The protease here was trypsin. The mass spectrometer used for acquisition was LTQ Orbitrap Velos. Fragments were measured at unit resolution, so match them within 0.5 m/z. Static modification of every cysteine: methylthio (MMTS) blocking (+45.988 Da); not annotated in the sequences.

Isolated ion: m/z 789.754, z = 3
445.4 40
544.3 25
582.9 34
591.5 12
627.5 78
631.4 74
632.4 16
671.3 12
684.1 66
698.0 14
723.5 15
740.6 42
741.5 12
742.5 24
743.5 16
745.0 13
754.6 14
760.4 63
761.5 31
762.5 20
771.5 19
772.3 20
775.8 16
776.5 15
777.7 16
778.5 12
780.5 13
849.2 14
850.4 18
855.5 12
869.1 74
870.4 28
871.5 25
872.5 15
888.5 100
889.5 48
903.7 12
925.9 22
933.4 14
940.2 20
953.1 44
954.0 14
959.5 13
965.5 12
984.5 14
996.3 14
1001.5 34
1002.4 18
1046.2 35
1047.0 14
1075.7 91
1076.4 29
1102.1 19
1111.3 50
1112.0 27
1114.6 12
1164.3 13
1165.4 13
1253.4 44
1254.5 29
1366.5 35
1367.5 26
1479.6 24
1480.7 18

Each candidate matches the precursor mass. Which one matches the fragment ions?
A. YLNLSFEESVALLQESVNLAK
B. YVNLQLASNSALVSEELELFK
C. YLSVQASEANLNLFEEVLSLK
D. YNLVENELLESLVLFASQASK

Option A.

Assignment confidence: 99%
What each peak is:
ion	m/z
y_4	445.4
y_5	544.3
b_10-H2O^2	582.9
b_11^2	627.5
y_6	631.4
y_6 iso1	632.4
b_12^2	684.1
b_13^2	740.6
y_7	760.4
y_7 iso1	761.5
b_7-NH3	850.4
b_15^2	869.1
y_8-H2O	870.4
y_8	888.5
y_8 iso1	889.5
b_17-H2O^2	953.1
y_9-NH3	984.5
b_8	996.3
y_9	1001.5
y_9 iso1	1002.4
y_19^2	1046.2
b_19^2	1075.7
b_20^2	1111.3
y_10	1114.6
b_11	1253.4
b_11 iso1	1254.5
b_12	1366.5
b_12 iso1	1367.5
b_13	1479.6
b_13 iso1	1480.7